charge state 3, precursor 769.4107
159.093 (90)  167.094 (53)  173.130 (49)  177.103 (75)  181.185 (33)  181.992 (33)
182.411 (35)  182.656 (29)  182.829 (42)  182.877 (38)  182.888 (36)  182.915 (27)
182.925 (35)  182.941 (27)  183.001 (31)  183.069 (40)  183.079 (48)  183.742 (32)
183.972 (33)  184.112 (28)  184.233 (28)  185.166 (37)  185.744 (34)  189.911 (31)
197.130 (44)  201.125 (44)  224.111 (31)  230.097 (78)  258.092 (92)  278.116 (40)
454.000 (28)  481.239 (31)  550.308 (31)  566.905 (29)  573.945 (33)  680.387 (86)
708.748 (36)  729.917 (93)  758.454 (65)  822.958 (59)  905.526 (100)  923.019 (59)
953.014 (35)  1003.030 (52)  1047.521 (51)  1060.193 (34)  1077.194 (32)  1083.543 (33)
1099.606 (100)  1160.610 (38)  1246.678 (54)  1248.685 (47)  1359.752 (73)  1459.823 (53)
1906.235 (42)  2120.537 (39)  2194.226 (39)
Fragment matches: 758.454 y7, 905.526 y8 +F, 1099.606 y9 +H[+57.0215], 550.308 y9 2+, 1246.678 y10 +F, 1359.752 y11 +L, 680.387 y11 2+, 729.917 y12 2+ +V, 822.958 y13 2+ +W, 923.019 y15 2+ +SL, 1003.030 y16 2+ +C[+57.0215], 177.103 a2, 159.093 imm(W)
Proposed sequence: GFPC[+57.0215]SLWVLFH[+57.0215]FLTVQAAR
Posterior probability: 90%
Formula: C110H160N28O25S
Monoisotopic mass: 2305.1830 Da
Bonds covered: 9 of 18
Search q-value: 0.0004
Protein: Sulfhydryl oxidase 1 (QSOX1, O00391)
Taxon: Homo sapiens
Observed mass: 2305.210 Da
Residues the ladder does not order: G1-P3, S5-L6, L13-R19

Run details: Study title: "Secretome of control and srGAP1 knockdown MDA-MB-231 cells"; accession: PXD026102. The sample analysed here came from Homo sapiens. Peptides were generated by digestion with trypsin. The experiment used Q Exactive HF as its mass spectrometer.